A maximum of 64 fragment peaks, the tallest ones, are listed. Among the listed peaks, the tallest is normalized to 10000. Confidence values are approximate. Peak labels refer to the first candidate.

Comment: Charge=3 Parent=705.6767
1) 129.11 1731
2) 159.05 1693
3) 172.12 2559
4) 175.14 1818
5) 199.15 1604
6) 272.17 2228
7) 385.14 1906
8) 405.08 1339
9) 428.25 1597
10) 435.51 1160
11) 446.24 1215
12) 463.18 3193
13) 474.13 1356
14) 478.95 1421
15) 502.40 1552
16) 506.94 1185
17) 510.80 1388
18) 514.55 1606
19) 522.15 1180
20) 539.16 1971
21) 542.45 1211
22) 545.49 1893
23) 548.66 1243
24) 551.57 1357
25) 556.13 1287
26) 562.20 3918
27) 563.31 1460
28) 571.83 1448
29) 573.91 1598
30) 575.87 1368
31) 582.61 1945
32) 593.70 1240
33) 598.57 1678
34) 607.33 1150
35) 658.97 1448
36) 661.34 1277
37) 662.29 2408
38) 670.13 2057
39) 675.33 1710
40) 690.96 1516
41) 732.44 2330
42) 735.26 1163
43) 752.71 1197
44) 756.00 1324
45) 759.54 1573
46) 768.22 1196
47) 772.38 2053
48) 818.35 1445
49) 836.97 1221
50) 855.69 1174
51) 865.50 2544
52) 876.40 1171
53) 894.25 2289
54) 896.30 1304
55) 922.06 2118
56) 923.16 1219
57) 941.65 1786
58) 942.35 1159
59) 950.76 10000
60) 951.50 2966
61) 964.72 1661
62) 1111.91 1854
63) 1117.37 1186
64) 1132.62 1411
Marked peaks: no assignments
Candidates, best first: unidentified
Precursor neutral mass: 2114.008 Da

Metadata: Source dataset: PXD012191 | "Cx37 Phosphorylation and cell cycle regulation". Source organism: Mus musculus. Conditions of this sample: strain: iRin37-WT (rat insulinoma cell line); material: cells, immunoprecipitated Cx37 gel band; genotype: doxycycline-inducible wild type Cx37; time: 24 h doxycycline induction; extract: Cx37 immunoprecipitation, in-gel trypsin digest. Instrument: Orbitrap Fusion Lumos. Expect fragment mass errors of up to 0.5 m/z.